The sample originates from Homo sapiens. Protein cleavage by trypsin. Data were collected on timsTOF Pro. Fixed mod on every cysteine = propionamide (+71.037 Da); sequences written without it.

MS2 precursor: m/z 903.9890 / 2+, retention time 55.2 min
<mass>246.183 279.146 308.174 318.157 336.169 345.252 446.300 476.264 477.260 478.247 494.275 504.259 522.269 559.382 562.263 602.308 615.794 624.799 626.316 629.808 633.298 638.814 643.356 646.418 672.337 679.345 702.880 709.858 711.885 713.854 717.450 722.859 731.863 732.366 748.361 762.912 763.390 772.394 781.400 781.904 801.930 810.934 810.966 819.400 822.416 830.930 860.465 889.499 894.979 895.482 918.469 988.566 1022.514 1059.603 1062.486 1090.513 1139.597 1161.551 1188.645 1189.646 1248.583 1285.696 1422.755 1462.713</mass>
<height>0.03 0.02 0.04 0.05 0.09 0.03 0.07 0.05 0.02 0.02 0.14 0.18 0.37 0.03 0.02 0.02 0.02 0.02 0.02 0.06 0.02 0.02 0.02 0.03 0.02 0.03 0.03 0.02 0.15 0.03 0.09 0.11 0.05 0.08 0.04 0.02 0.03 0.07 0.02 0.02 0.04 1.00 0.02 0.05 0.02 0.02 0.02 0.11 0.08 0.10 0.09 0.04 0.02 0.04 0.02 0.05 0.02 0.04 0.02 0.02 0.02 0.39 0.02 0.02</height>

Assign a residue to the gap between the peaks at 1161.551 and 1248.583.
They sit 87.032 apart, and that matches serine (S) (residue mass 87.032).

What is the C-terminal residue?
Lysine, i.e. K.

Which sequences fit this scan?
SVPTHPEAVGDASLTVVK
Posterior probability: 99%
Runners-up: none

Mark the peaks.
y2	246.183
PTH-H2O internal	318.157
PTH internal	336.169
y3	345.252
y4	446.300
a5	494.275
b5-H2O	504.259
b5	522.269
y5	559.382
PTHPE internal	562.263
b13-H2O++	615.794
b13++	624.799
PTHPEA internal	633.298
y13++	643.356
y6	646.418
b14-H2O++	672.337
y14-H2O++	702.880
y14++	711.885
y7	717.450
b15-H2O++	722.859
b15++	731.863
b15++ 13C	732.366
b7	748.361
b16-H2O++	772.394
b16++	781.400
b16++ 13C	781.904
y16-H2O++	801.930
y16++	810.934
b8	819.400
b17++	830.930
y17++	860.465
y9	889.499
p-H2O++	894.979
p-NH3++	895.482
b9	918.469
y10	988.566
y11	1059.603
b11	1090.513
b12	1161.551
y12	1188.645
y12 13C	1189.646
b13	1248.583
y13	1285.696
y14	1422.755
b15	1462.713

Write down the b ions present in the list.
b5, b7, b8, b9, b11, b12, b13, b15, b16 and b17.

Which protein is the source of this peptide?
Versican core protein (VCAN, P13611), residues 102 to 119.